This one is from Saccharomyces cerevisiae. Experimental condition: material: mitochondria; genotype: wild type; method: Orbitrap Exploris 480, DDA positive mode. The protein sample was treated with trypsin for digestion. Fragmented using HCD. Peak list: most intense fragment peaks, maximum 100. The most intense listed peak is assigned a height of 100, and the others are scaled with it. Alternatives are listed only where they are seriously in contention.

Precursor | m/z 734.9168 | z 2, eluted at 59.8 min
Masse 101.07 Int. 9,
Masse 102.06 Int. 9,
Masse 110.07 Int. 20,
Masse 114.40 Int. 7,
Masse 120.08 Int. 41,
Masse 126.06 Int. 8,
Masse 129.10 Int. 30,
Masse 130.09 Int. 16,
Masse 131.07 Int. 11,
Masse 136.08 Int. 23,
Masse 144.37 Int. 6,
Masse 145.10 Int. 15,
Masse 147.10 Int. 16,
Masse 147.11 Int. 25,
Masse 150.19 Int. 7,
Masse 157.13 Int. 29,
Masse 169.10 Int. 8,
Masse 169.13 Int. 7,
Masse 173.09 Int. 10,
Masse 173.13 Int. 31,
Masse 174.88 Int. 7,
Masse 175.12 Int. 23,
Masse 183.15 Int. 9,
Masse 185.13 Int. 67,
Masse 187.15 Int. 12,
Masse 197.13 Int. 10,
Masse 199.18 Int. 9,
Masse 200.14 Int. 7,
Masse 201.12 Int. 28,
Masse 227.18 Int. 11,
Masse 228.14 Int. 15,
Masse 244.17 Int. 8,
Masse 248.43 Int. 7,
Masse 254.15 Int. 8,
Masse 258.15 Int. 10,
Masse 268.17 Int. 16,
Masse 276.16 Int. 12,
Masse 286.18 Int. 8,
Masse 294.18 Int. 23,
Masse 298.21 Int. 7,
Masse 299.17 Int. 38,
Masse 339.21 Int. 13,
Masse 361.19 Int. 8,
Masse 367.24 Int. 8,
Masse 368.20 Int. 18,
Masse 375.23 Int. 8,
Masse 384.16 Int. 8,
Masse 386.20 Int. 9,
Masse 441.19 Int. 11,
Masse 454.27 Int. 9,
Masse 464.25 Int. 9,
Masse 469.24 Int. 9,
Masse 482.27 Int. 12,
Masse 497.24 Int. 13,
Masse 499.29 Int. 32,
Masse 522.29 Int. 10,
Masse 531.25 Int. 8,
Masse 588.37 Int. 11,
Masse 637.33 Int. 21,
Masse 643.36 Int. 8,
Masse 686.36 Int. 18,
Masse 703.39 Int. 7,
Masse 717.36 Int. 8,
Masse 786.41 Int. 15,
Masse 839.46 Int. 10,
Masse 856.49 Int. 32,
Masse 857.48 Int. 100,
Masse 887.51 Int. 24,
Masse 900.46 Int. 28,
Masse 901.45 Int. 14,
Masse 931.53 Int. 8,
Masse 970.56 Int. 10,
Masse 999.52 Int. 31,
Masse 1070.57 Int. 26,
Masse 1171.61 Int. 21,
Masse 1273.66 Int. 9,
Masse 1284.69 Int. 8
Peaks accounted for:
| m/z | ion |
|---|---|
| 147.11 | y1 |
| 276.16 | y2 |
| 375.23 | y3 |
| 522.29 | y4 |
| 786.41 | y6 |
| 900.46 | y7 |
| 999.52 | y8 |
| 1070.57 | y9 |
| 1171.61 | y10 |
| 1284.69 | y11 |
| 185.13 | b2 |
| 298.21 | b3 |
| 129.10 | y1-H2O |
| 130.09 | y1-NH3 |
| 258.15 | y2-H2O |
| 157.13 | a2 |
| 268.17 | int. ALT-H2O |
| 286.18 | int. ALT |
| 386.20 | int. TAVN |
| 102.06 | imm. E |
| 120.08 | imm. F |
| 136.08 | imm. Y |
Possible sequences:
#1 IALTAVNTYFVEK | 90%
PTMs: none | Monoisotopic mass: 1467.7973 Da | Mass error: +14.8 ppm | Bond coverage: 10 of 12 | Protein: Cytochrome c oxidase subunit 13, mitochondrial (COX13, P32799) | Protein positions: 63-75 | Precursor neutral mass: 1467.819 Da | Residues whose order the peaks leave open: I1-A2, T8-Y9